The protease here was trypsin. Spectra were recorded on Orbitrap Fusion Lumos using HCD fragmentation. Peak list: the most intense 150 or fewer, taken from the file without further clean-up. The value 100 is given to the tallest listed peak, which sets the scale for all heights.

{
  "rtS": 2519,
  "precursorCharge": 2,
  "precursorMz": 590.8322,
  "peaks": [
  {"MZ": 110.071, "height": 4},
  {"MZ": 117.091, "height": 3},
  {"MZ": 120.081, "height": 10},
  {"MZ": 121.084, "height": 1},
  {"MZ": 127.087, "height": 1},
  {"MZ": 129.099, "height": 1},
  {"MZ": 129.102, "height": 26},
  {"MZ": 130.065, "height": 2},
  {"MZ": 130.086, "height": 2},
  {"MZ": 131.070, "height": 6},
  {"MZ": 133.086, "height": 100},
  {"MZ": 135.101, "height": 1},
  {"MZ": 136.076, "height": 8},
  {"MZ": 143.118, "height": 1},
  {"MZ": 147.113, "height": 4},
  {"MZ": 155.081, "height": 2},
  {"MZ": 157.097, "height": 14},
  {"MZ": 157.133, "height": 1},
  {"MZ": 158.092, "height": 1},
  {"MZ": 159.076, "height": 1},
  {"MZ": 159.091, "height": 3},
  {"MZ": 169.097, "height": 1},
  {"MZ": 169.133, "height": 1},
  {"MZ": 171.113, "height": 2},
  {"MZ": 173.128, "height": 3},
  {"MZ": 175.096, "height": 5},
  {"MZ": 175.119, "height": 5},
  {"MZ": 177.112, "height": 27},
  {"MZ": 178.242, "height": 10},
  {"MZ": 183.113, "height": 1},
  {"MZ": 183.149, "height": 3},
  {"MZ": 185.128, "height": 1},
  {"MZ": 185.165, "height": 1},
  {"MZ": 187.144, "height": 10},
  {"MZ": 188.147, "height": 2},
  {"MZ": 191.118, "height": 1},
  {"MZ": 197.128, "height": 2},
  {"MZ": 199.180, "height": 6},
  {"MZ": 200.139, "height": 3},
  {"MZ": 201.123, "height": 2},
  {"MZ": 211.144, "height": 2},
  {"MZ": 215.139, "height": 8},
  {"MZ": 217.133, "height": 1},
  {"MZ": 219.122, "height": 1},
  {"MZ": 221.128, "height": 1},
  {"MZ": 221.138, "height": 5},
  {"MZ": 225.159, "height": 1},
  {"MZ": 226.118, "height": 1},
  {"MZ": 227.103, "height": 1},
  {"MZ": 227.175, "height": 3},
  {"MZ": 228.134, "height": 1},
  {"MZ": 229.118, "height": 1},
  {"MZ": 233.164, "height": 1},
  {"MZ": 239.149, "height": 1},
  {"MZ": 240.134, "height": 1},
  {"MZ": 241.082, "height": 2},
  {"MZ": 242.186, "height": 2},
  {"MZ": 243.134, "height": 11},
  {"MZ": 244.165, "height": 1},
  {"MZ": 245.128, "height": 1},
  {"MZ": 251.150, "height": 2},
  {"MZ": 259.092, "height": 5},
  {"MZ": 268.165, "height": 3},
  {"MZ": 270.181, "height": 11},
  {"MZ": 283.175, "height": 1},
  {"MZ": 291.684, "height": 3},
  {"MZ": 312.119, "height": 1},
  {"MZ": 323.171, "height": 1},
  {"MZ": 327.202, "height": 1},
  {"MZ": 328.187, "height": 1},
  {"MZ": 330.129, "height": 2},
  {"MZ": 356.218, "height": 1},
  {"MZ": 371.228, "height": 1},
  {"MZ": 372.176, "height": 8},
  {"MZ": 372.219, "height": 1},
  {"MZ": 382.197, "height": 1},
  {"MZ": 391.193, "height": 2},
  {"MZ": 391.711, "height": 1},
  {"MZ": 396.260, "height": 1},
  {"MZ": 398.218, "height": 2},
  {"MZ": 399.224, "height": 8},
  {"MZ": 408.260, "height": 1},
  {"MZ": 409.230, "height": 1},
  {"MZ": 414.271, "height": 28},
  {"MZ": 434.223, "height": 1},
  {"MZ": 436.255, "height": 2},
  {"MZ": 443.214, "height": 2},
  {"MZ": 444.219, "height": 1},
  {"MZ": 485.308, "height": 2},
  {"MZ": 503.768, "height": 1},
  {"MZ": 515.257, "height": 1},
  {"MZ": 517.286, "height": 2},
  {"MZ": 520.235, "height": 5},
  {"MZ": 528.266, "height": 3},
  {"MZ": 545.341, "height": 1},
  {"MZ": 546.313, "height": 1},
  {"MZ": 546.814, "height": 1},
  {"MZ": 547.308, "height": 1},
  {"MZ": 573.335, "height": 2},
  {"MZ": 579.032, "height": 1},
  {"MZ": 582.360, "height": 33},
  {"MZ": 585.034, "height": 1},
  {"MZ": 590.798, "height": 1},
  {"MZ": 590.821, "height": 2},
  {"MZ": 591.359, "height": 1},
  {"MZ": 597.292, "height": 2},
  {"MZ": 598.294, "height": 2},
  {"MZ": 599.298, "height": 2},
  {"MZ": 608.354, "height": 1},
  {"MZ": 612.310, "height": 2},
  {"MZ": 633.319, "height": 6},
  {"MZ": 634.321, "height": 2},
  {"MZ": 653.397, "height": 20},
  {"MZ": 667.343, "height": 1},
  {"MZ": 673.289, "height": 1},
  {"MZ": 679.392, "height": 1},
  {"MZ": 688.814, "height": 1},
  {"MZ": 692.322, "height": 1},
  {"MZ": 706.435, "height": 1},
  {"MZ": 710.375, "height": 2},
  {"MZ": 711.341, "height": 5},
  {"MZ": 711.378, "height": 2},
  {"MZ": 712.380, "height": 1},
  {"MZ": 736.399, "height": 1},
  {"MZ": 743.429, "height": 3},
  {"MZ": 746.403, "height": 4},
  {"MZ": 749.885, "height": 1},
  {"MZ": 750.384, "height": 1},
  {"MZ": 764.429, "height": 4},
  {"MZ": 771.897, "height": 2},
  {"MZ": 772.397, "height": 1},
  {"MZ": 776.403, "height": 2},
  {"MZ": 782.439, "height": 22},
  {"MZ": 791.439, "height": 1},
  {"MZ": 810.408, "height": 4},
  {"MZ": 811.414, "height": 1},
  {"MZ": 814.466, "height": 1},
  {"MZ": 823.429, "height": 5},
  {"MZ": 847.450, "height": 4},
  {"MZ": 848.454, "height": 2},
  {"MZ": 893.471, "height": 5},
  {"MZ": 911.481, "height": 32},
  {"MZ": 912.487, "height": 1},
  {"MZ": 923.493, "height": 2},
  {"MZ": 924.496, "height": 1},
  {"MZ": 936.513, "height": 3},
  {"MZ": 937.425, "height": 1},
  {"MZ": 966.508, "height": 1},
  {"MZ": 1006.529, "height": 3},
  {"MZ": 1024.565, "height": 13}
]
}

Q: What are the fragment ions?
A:
- 147.113: y(1) +K
- 414.271: y(4) +PGI
- 485.308: y(5) +A
- 582.360: y(6) +P
- 291.684: y(6)++
- 653.397: y(7) +A
- 327.202: y(7)++
- 782.439: y(8) +E
- 911.481: y(9) +E
- 1024.565: y(10) +I
- 157.097: b(1) +[Carbamyl]-I
- 270.181: b(2) +I
- 399.224: b(3) +E
- 528.266: b(4) +E
- 130.086: y(1)-NH3
- 396.260: y(4)-H2O
- 764.429: y(8)-H2O
- 893.471: y(9)-H2O
- 129.102: a(1)
- 242.186: a(2)
- 371.228: a(3)
- 226.118: internal APG
- 240.134: internal APA
- 268.165: internal PGI
- 312.119: internal EEA-H2O
- 323.171: internal PAPG
- 330.129: internal EEA
- 372.176: internal IEE
- 436.255: internal PAPGI
- 443.214: internal IEEA
- 444.219: internal IEEA isotope
- 912.487: y(9) isotope

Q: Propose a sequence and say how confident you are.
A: [Carbamyl]-IIEEAPAPGIK
Match probability: 0.85